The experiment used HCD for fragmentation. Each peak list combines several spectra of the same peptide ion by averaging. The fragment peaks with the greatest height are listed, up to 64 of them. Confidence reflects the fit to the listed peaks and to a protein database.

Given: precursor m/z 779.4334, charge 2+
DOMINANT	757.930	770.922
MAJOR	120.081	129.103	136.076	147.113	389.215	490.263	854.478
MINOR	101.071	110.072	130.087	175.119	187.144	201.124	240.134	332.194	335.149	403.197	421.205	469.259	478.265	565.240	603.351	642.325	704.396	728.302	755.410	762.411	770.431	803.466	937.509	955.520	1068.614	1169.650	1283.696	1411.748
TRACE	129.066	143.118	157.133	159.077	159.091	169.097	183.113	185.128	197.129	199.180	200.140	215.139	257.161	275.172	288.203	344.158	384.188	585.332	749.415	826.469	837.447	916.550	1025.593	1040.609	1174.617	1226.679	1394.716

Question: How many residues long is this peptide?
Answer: Residues: 14.

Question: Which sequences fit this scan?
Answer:
- (carb)-ALREELVTLTGGQK | secure

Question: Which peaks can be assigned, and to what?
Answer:
770.922: precursor-NH3 2+
129.103: y1-H2O
147.113: y1
389.215: y4
490.263: y5
854.478: b7
955.520: b8
704.396: y7
130.087: y1-NH3
332.194: y3
1068.614: b9
770.431: precursor-H2O 2+
937.509: b8-H2O
1283.696: b12
755.410: b6
101.071: Imm-Q
1169.650: b10
1411.748: b13
478.265: b8 2+
603.351: y6
187.144: int(TL-CO)
642.325: b5
803.466: y8
469.259: b8-H2O 2+
201.124: int(VT)
275.172: y2
1040.609: a9
1226.679: b11
257.161: y2-H2O
215.139: int(TL)
837.447: b7-NH3
200.140: a2
585.332: b10 2+
159.077: int(TG)
197.129: int(TL-H2O)
344.158: int(TGGQ)
183.113: int(VT-H2O)
1394.716: b13-NH3
826.469: a7
916.550: y9

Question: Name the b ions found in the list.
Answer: b5, b6, b7, b8, b9, b10, b11, b12 and b13.

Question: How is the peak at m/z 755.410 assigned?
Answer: m/z 755.410 = b6; the first 6 residues (ALREEL), charge 1+.

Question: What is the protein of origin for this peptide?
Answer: Oxygen-insensitive NADPH nitroreductase (nfsA, P17117), residues 55 to 68.

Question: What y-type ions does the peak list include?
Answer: y1, y2, y3, y4, y5, y6, y7, y8 and y9.